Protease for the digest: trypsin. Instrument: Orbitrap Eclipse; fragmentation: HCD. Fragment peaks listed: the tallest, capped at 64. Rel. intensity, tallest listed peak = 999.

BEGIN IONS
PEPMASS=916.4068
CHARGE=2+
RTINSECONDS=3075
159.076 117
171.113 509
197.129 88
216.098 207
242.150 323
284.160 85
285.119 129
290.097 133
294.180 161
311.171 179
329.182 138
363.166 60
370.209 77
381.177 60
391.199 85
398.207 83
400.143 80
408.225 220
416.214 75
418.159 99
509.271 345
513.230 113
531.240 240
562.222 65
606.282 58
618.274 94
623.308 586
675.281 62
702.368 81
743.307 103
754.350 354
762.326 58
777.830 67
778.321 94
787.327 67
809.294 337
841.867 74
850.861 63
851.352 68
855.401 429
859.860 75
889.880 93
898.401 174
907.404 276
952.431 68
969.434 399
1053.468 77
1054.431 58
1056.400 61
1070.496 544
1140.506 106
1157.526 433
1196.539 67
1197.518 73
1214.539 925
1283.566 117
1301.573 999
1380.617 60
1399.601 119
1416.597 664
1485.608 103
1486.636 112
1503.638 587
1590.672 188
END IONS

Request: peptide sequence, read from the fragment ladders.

The precursor's neutral mass is 1830.799 Da, given m/z 916.4068 and charge 2+.

y ladder from the C-terminus, baseline water + proton = 19.018:
y2 294.180: +275.162 = maybe F + K; order not shown
y3 408.225: +114.045 = N
y4 509.271: +101.046 = T
y5 623.308: +114.037 = N
y6 754.350: +131.042 = M
y7 855.401: +101.051 = T
y8 969.434: +114.033 = N
y9 1070.496: +101.062 = T
y10 1157.526: +87.030 = S
y11 1214.539: +57.013 = G
y12 1301.573: +87.034 = S
y13 1416.597: +115.024 = D
y14 1503.638: +87.041 = S
y15 1590.672: +87.034 = S
Delta (MH+ - last y): 241.13 = maybe L/I + Q; order not shown

Start at 1.007 (a proton) and follow the b series from the N-terminus:
b2 171.113: +170.106 = maybe A + V, or G + L/I; order not shown
b3 242.150: +71.037 = A
b4 329.182: +87.032 = S
b5 416.214: +87.032 = S
b6 531.240: +115.026 = D
b7 618.274: +87.034 = S
b9 762.326: +144.052 = maybe G + S; order not shown

That gives [170.106]ASSDSGSTNTMNTN[275.162]; these steps do not settle the rest.

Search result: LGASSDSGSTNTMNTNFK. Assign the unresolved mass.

170.106 Da is LG, whose residues add up to 170.106.
275.162 Da is FK, whose residues add up to 275.163.
The whole peptide comes to 1830.805 Da, against 1830.799 measured.

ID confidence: almost certain
Peak annotations:
  1301.573 y12
  1214.539 y11
  1416.597 y13
  1503.638 y14
  623.308 y5
  1070.496 y9
  171.113 b2
  1157.526 y10
  855.401 y7
  969.434 y8
  754.350 y6
  509.271 y4
  242.150 b3
  907.404 prec-H2O²⁺
  531.240 b6
  408.225 y3
  216.098 internal TN
  1590.672 y15
  311.171 b4-H2O
  294.180 y2
  329.182 b4
  290.097 internal SSD
  159.076 internal AS
  1283.566 y12-H2O
  513.230 b6-H2O
  1140.506 y10-NH3
  1485.608 y14-H2O
  743.307 y14-H2O²⁺
  618.274 b7
  391.199 y3-NH3
  398.207 b5-H2O
  1053.468 y9-NH3
  416.214 b5
  859.860 y17²⁺
  1197.518 y11-NH3
  851.352 y17-NH3²⁺
  952.431 y8-NH3
  787.327 y15-NH3²⁺
  1196.539 y11-H2O
  850.861 y17-H2O²⁺
  363.166 internal TNF
  762.326 b9
  606.282 y5-NH3